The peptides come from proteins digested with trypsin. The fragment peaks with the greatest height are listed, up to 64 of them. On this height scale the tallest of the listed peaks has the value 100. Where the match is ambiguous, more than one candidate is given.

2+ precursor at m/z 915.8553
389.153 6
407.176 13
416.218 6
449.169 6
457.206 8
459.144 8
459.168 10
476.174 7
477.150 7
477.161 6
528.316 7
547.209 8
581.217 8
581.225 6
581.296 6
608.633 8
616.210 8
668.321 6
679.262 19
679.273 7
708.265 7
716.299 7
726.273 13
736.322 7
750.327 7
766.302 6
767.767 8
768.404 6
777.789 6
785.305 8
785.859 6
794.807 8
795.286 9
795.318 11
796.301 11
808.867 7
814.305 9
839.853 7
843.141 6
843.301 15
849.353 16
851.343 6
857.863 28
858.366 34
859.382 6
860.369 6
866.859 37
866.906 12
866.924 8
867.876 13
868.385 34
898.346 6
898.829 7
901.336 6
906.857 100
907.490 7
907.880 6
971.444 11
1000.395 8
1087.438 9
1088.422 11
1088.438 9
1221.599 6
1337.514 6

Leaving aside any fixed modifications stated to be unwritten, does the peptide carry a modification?
Yes, report phosphorylation on S11.

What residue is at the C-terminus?
K = lysine.

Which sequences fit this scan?
ENYSSYSSFSS(ph)PHMK, high

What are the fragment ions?
b4-H2O 476.17
b4-NH3 477.16
b5 581.22
y5-H3PO4 581.30
y6-H3PO4 668.32
y5 679.26
b6-H2O 726.27
y6 766.30
y13-H2O++ 785.31
y14++ 851.34
p-H3PO4++ 866.86
b8-NH3 901.34
p-H2O++ 906.86
y8 1000.40
y9 1087.44
y9 isotope 1088.44
y11 1337.51

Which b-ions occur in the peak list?
b5.